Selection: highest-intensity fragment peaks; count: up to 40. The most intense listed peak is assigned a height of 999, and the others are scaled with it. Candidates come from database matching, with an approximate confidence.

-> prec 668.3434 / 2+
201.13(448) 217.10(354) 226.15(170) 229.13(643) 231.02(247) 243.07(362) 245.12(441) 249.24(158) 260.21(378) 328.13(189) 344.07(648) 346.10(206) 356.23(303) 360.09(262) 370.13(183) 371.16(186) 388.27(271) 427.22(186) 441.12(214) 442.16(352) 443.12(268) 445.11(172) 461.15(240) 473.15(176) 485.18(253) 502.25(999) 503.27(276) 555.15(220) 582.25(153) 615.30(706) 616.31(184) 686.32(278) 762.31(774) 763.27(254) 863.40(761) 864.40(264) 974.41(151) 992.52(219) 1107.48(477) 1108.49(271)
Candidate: LDDETFINQLK, probability 0.99
Calculated mass: 1334.6718 Da
Intensity explained: 65%
Bond coverage: 8 of 10
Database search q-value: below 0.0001
Protein match: Endolytic murein transglycosylase (mltG, O34758)
Residues: 152-162
Species: Bacillus subtilis
Residues whose order the peaks leave open: L1-D2, L10-K11
Annotated peaks:
mz,ion
502.25,y4
762.31,y6
863.40,y7
615.30,y5
344.07,b3
229.13,b2
1107.48,y9
201.13,a2
260.21,y2
503.27,y4 isotope
1108.49,y9 isotope
388.27,y3
864.40,y7 isotope
763.27,y6 isotope
485.18,y4-NH3
992.52,y8
371.16,y3-NH3
616.31,y5 isotope
370.13,y3-H2O
473.15,b4
445.11,a4
974.41,y8-H2O

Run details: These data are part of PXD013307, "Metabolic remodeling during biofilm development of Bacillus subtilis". This sample is of Bacillus subtilis subsp. subtilis NCIB 3610 = ATCC 6051 = DSM 10 origin. Enzyme: trypsin. Peptides were fragmented with HCD. Low-resolution MS/MS; allow 0.5 m/z on fragment masses.